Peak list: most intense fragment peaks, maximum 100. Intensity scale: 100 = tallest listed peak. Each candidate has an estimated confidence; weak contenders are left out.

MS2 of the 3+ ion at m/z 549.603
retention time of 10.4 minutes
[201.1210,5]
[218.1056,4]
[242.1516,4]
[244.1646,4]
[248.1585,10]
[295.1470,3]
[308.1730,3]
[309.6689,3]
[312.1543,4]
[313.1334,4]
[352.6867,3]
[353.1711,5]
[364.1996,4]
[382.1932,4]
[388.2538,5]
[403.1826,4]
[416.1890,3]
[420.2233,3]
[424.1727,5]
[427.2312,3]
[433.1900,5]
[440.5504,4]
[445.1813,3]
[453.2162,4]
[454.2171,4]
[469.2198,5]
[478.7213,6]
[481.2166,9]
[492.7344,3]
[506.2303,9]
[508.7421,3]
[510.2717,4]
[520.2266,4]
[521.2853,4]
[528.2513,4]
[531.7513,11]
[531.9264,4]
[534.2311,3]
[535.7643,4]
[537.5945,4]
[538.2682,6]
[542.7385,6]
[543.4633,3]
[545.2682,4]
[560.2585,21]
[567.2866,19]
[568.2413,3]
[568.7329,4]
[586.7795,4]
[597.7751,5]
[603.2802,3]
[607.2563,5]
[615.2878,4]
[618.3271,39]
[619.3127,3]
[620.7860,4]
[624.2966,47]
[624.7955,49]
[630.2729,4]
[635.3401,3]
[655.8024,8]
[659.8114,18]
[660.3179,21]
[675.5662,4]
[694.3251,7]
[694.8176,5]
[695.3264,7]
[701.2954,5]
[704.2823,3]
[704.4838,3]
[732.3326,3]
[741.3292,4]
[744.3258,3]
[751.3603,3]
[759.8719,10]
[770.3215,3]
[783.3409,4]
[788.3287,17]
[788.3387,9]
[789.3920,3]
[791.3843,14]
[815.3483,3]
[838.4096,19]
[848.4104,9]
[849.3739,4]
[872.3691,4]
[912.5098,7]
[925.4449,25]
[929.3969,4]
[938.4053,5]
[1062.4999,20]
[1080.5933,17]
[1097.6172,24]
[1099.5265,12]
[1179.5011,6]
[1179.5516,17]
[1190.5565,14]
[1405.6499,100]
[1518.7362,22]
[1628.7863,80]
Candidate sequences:
  QISAGAGHSGYPAMATK - 0.99
Molecular formula: C70H111N21O23S; Theoretical neutral mass: 1645.7882 Da; Cleavages seen: 11 of 16; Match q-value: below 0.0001; Source protein: Peptidase M60 domain-containing protein (Amuc_1514, B2ULE8); Precursor neutral mass: 1645.787 Da
Annotation: y2+ at 248.1585 | y6+ at 618.3271 | y6++ at 309.6689 | y8+ at 838.4096 | y9+ at 925.4449 | y10+ at 1062.4999 | y10++ at 531.7513 | y11++ at 560.2585 | y12+ at 1190.5565 | y13++ at 624.2966 | y14++ at 659.8114 | y15+ at 1405.6499 | y15+++ at 469.2198 | y16+ at 1518.7362 | y16++ at 759.8719 | b2+ at 242.1516 | y7-H2O++ at 382.1932 | y9-H2O++ at 454.2171 | y12-H2O++ at 586.7795 | y13-H2O++ at 615.2878 | y15-H2O++ at 694.3251 | y15-NH3++ at 694.8176 | y16-NH3++ at 751.3603 | b3-NH3+ at 312.1543 | b6-H2O+ at 510.2717 | b7-H2O+ at 567.2866 | b8-NH3++ at 353.1711 | b9-H2O+ at 791.3843 | b10-H2O+ at 848.4104 | b10-NH3+ at 849.3739 | b11-H2O++ at 506.2303 | b13-H2O+ at 1179.5516 | b14-H2O++ at 655.8024 | internal IS at 201.1210 | internal HSGY at 445.1813 | y13++ iso1 at 624.7955 | y14++ iso1 at 660.3179

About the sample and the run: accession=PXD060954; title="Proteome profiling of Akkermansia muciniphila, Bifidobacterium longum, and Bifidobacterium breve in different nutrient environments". Source species: Akkermansia muciniphila ATCC BAA-835. Sample details: strain: ATCC BAA-835; treatment: monoculture; medium: BHI base medium; material: cell pellet; time: 24 h. Proteins were proteolysed with trypsin. Acquisition was done on timsTOF Pro.